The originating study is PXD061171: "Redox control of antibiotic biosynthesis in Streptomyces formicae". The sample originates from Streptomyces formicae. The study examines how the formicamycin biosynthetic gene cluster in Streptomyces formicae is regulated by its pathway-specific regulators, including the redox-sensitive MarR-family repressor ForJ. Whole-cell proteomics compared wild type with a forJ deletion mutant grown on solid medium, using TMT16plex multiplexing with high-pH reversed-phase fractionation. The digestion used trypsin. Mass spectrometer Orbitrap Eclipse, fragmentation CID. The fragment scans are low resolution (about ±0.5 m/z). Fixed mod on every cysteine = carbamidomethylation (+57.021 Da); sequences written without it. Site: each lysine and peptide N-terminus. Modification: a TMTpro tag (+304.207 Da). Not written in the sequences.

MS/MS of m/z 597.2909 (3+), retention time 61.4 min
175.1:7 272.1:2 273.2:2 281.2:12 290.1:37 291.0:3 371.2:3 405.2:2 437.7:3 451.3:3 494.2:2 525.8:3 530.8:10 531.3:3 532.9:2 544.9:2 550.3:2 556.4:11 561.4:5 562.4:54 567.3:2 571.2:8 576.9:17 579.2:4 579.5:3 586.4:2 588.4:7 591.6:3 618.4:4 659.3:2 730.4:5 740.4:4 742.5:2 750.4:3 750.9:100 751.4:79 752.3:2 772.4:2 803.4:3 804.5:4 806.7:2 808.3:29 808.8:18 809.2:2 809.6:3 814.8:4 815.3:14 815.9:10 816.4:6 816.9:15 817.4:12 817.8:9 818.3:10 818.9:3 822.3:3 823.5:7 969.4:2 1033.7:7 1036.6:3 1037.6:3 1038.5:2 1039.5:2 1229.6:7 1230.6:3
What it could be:
* AGQGWFYDRDDR, 0.99
PTMs: only the fixed ones; Monoisotopic mass: 1788.8504 Da; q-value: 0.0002; Protein match: Maltodextrin glucosidase (KY5_1495c, A0A291Q4T6); Neutral mass: 1788.851 Da; Stretches of unproven order: A1-G4, F6-D10
Peak labels: 750.9 b10^2+; 290.1 y2; 808.3 b11^2+; 281.2 y4^2+ or b3^2+; 175.1 y1; 618.4 b4; 804.5 b5